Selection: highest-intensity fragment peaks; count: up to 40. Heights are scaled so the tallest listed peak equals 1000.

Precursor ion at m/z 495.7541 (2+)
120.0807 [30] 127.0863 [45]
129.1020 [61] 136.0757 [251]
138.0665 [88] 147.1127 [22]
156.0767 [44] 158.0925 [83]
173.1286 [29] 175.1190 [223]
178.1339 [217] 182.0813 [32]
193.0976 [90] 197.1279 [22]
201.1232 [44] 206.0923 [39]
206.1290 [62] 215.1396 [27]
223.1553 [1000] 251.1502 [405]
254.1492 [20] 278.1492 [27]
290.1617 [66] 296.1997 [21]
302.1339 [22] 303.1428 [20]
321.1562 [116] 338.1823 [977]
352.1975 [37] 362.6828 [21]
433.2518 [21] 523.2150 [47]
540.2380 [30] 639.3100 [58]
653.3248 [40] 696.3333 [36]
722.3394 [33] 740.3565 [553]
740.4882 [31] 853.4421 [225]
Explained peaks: 175.12 -> y1+ +R; 338.18 -> y2+ +Y; 540.24 -> y4+ +SD; 639.31 -> y5+ +V; 740.36 -> y6+ +T; 853.44 -> y7+ +I; 251.15 -> b2+ +HI; 352.20 -> b3+ +T; 653.32 -> b6+ +VSD; 158.09 -> y1-NH3+; 321.16 -> y2-NH3+; 523.22 -> y4-NH3+; 722.34 -> y6-H2O+; 433.25 -> b4-H2O+; 223.16 -> a2+; 173.13 -> internal TV-CO; 197.13 -> internal IT-H2O; 201.12 -> internal TV; 215.14 -> internal IT; 302.13 -> internal VSD; 136.08 -> immonium Y
Top hit: HITVSDYR [confident]
PTMs: none
Chemical formula: C43H67N13O14
Matched intensity: 81%
Cleavages seen: 6 of 7
Protein: Uncharacterized protein (PTSG_08224, F2UIC8)
Protein positions: 584-591
Precursor neutral mass: 989.494 Da

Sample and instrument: Digestion protease: trypsin.